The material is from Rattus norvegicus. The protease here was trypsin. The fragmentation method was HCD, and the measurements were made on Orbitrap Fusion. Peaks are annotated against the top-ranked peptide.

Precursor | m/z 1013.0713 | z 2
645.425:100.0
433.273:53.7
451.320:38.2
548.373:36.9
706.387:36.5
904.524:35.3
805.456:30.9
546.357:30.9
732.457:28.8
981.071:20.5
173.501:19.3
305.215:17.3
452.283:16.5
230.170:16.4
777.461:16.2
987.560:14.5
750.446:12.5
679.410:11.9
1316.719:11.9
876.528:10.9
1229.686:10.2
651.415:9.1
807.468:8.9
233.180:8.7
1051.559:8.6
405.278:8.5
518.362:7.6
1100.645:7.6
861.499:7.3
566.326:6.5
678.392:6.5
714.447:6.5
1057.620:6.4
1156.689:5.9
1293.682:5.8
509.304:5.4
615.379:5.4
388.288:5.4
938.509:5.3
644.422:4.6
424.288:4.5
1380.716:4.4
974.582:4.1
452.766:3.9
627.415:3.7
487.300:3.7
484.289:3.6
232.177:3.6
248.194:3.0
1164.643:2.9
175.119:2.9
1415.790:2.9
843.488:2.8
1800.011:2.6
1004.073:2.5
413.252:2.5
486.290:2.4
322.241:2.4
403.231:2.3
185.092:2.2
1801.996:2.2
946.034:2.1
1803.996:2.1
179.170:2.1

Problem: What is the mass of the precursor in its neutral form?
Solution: It is 2024.128 Da, since (m/z − 1.00728) × 2 gives that value.

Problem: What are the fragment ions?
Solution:
185.092	int SP
305.215	cleaved tag
405.278	a1+
433.273	b1+
451.320	y1+
518.362	a2+
546.357	b2+
548.373	y2+
627.415	y3-H2O+
645.425	y3+
678.392	a3+
706.387	b3+
714.447	y4-H2O+
732.457	y4+
777.461	a4+
805.456	b4+
843.488	y5-H2O+
861.499	y5+
876.528	a5+
904.524	b5+
974.582	y6+
981.071	p-CH4SO++
987.560	b6-CH4SO+
1004.073	p-H2O++
1051.559	b6+
1057.620	y7-CH4SO+
1100.645	b7-CH4SO+
1156.689	y8-CH4SO+
1164.643	b7+
1229.686	b8-CH4SO+
1293.682	b8+
1316.719	b9-CH4SO+
1380.716	b9+
1415.790	y10-CH4SO+

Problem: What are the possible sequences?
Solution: {"(tmtpro)-QIC(cam)VVM(ox)LESPPK(tmtpro)": 0.99}

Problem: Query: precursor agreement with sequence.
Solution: The computed m/z is 1013.0721; the error is therefore -0.7 ppm.

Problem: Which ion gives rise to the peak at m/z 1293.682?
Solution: You are looking at b8+ at m/z 1293.682, which corresponds to the first 8 residues (QICVVMLE), charge 1+.